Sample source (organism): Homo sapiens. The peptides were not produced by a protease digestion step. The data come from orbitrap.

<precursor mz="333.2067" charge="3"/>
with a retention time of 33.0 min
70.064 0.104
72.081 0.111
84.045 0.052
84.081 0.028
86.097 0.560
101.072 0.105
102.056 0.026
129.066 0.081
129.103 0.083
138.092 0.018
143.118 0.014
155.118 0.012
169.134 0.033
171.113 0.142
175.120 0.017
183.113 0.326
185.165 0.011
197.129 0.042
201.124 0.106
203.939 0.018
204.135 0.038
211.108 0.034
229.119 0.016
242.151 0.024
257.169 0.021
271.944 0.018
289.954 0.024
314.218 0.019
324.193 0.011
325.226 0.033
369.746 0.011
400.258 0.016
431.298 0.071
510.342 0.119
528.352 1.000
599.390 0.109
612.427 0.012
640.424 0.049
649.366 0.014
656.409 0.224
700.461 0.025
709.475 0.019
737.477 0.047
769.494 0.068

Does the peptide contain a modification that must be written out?
No.

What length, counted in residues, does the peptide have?
Residue count: 10.

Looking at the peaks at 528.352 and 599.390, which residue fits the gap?
Gap 71.038: alanine (A), residue mass 71.037.

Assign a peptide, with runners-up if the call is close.
EVLGAPVKGK
Assignment confidence: 0.99
Other contenders: none

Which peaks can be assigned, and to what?
| m/z | ion |
|---|---|
| 70.06 | imm(P) |
| 72.08 | imm(V) |
| 84.05 | imm(E-H2O) |
| 84.08 | imm(K-NH3) |
| 86.10 | imm(L/I) |
| 101.07 | int GA-CO |
| 102.06 | a1 |
| 129.07 | int GA |
| 129.10 | y1-H2O |
| 143.12 | int LG-CO |
| 169.13 | int PV-CO |
| 171.11 | int LG |
| 197.13 | int PV |
| 201.12 | a2 |
| 204.14 | y2 |
| 211.11 | b2-H2O |
| 229.12 | b2 |
| 242.15 | int LGA |
| 257.17 | y8^3 |
| 314.22 | y3-H2O |
| 324.19 | b3-H2O |
| 325.23 | int PVK |
| 431.30 | y4 |
| 528.35 | y5 |
| 599.39 | y6 |
| 656.41 | y7 |
| 769.49 | y8 |